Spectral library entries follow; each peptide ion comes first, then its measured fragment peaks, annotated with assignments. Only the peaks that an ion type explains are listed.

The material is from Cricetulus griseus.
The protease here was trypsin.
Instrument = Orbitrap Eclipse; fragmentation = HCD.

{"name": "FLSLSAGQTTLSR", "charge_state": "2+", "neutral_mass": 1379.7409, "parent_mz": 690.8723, "mz": [1120.593,1033.555,920.474,833.442,762.410,705.388,577.328,348.195,330.181,261.160,233.164,175.119], "intensity": [1.00,0.31,0.99,0.53,0.56,0.13,0.15,0.33,0.26,0.38,0.75,0.28], "label": ["y11+","y10+","y9+","y8+","y7+","y6+","y5+","b3+","b3-H2O+","b2+","a2+","y1+"]}
Estimated probability: 99%

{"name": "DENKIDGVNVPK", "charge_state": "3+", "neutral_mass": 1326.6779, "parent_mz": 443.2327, "mz": [841.474,772.345,728.390,613.368,598.316,542.307,533.802,471.254,457.275,440.252,356.230,343.236,245.076,244.165,226.154,217.081,147.112], "intensity": [0.13,0.14,0.30,0.11,0.08,0.12,0.07,0.06,0.32,0.07,0.07,0.09,0.17,1.00,0.14,0.49,0.24], "label": ["y8+","b7+","y7+","y6+","y11-NH3++","y10++","y10-NH3++","internal-NKID","y4+","y4-NH3+","internal-NKI","y3+","b2+","y2+","y2-H2O+","a2+","y1+"]}
Estimated probability: 99%

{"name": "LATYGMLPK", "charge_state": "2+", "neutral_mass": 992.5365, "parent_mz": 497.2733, "mz": [880.454,809.422,708.374,431.727,244.165,226.155,185.128,157.133,147.112,136.076,129.102], "intensity": [0.23,0.35,0.23,0.24,0.93,0.13,0.45,0.48,0.20,0.35,1.00], "label": ["y8+","y7+","y6+","y8-H2O++","y2+","y2-H2O+","b2+","a2+","y1+","Y immonium","y1-H2O+"]}
Estimated probability: 99%

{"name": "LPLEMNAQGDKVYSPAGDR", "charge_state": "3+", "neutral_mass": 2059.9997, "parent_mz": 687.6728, "mz": [974.464,925.938,869.395,864.423,804.873,765.347,682.335,649.978,602.288,515.261,226.120,211.144,183.149,175.118], "intensity": [0.33,0.75,0.98,0.34,0.36,0.81,0.17,1.00,0.39,0.31,0.13,0.51,0.60,0.48], "label": ["y18++","y17++","y16++","y8+","y15++","y7+","y13++","y18+++","y6+","y5+","internal-PAG","b2+","a2+","y1+"]}
Estimated probability: 99%

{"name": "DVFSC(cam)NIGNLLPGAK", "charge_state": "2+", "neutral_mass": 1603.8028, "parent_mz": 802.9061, "mz": [1243.635,1157.613,1156.617,1102.508,996.581,882.537,836.360,769.455,485.307,449.200,372.224,362.169,341.218,275.172,218.149,215.103,187.107], "intensity": [0.10,0.07,0.06,0.06,0.13,0.05,0.04,0.24,0.09,0.05,1.00,0.07,0.20,0.08,0.05,0.15,0.25], "label": ["y12+","y11+ isotope","y11+","b10-H2O+","y10+","y9+","b7+","y8+","y5+","b4+","y4+","b3+","internal-NLL","y3+","y2+","b2+","a2+"]}
Estimated probability: 99%

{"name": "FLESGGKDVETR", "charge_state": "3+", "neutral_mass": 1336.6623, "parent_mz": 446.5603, "mz": [948.469,861.449,804.430,619.303,595.803,539.261,530.256,504.280,474.741,431.225,405.212,402.717,276.167,261.161,243.135,233.164,215.139,186.124,175.119], "intensity": [0.15,0.17,0.08,0.45,0.48,0.86,0.90,0.19,0.91,0.28,0.16,0.10,0.51,0.20,0.10,1.00,0.12,0.09,0.32], "label": ["y9+","y8+","y7+","y5+","y11++","y10++","y10-H2O++","y4+","y9++","y8++","y3+","y7++","y2+","b2+","internal-LE","a2+","internal-LE-CO","internal-GK","y1+"]}
Estimated probability: 99%